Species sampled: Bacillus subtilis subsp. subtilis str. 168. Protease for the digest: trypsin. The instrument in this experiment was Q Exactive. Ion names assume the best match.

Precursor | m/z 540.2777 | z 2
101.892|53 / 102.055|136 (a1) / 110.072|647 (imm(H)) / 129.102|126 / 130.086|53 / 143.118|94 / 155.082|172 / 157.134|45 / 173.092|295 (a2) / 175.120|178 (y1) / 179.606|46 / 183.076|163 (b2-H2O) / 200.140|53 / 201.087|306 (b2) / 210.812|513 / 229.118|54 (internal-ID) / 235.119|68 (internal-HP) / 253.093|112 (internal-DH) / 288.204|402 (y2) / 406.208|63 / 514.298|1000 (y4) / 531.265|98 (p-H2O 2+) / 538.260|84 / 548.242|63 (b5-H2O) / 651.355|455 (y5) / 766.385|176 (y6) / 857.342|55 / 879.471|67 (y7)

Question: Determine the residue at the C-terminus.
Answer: Arginine, i.e. R.

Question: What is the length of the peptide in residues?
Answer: 9 residues in total.

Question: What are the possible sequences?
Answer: EAIDHPEIR
Match probability: 99%
Lower-ranked matches: none